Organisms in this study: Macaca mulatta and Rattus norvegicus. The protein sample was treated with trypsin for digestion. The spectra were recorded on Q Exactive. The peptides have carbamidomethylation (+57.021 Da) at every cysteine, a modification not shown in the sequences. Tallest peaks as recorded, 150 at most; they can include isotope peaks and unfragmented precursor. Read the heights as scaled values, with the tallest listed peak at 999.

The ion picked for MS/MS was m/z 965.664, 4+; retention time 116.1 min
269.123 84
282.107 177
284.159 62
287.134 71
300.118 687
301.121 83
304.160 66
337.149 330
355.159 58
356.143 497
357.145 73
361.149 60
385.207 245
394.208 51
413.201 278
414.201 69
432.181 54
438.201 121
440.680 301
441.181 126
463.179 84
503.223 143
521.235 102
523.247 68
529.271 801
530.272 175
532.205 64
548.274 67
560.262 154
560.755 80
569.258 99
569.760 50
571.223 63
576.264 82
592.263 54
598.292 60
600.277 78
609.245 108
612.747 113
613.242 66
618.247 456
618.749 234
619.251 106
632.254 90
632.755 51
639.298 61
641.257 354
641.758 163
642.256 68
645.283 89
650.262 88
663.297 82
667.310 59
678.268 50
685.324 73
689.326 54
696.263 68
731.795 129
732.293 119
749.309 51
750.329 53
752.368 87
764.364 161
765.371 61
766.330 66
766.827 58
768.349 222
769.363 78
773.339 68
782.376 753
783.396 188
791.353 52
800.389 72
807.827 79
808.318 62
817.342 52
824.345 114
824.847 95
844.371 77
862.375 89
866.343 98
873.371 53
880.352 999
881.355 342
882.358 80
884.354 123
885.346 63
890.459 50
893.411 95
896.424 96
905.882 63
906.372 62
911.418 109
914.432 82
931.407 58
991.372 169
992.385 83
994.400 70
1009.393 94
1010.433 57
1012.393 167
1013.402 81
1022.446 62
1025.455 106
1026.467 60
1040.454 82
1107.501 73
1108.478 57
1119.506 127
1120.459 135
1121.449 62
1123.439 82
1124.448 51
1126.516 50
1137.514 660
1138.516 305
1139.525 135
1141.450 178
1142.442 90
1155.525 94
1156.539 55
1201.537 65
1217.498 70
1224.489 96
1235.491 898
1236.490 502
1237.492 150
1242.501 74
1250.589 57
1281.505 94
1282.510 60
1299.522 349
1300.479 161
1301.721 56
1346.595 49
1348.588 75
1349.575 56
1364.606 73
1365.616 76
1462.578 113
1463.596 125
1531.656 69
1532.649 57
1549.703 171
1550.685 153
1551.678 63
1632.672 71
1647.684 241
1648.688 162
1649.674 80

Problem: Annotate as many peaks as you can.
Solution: {"304.160": "y2+ +ER", "529.271": "y4+ +PQ", "696.263": "y5+ +S[Phospho]", "880.352": "y7+ +PS", "440.680": "y7++", "1009.393": "y8+ +E", "1235.491": "y10+ +PE", "618.247": "y10++", "1463.596": "y12+ +DL", "1647.684": "y14+ +PS", "824.345": "y14++", "905.882": "y15++ +Y", "355.159": "b3+ +EPQ", "884.354": "b8+", "1141.450": "b10+ +QE", "1242.501": "b11+ +T", "1299.522": "b12+ +G", "1462.578": "b13+ +Y", "287.134": "y2-NH3+", "598.292": "y5-H3PO4+", "685.324": "y6-H3PO4+", "782.376": "y7-H3PO4+", "911.418": "y8-H3PO4+", "1040.454": "y9-H3PO4+", "1137.514": "y10-H3PO4+", "569.258": "y10-H3PO4++", "609.245": "y10-H2O++", "1250.589": "y11-H3PO4+", "1365.616": "y12-H3PO4+", "1549.703": "y14-H3PO4+", "337.149": "b3-H2O+", "521.235": "b5-H3PO4+", "866.343": "b8-H2O+", "914.432": "b9-H3PO4+", "994.400": "b9-H2O+", "1123.439": "b10-H2O+", "1224.489": "b11-H2O+", "1201.537": "b12-H3PO4+", "1281.505": "b12-H2O+", "1364.606": "b13-H3PO4+", "282.107": "int. PSD-H2O", "300.118": "int. PSD", "356.143": "int. PEE", "394.208": "int. PPAQ", "413.201": "int. PSDL", "463.179": "int. YPSD", "523.247": "int. PPAQE", "639.298": "int. PSDLPE", "301.121": "int. PSD isotope", "357.145": "int. PEE isotope", "414.201": "int. PSDL isotope", "441.181": "y7++ isotope", "530.272": "y4+ isotope", "569.760": "y10-H3PO4++ isotope", "618.749": "y10++ isotope", "619.251": "y10++ 2nd isotope", "824.847": "y14++ isotope", "881.355": "y7+ isotope", "882.358": "y7+ 2nd isotope", "1124.448": "b10-H2O+ isotope", "1138.516": "y10-H3PO4+ isotope", "1139.525": "y10-H3PO4+ 2nd isotope", "1236.490": "y10+ isotope", "1237.492": "y10+ 2nd isotope", "1282.510": "b12-H2O+ isotope", "1648.688": "y14+ isotope"}

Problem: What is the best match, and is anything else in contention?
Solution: EPQPS[Phospho]PPAQETGYSTLAQSYPSDLPEEPSS[Phospho]PQER (near certain)

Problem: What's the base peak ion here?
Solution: The identity of the m/z 880.352 peak is y7+: the last 7 residues (PSSPQER), charge 1+.

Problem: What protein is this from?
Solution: Microtubule-associated protein (MAP2, F6Y384, Macaca mulatta), residues 625 to 658; number of other genes with the same peptide: 1.

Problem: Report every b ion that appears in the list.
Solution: b3, b8, b10, b11, b12 and b13.

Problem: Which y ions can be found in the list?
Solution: y2, y4, y5, y7, y8, y10, y12, y14 and y15.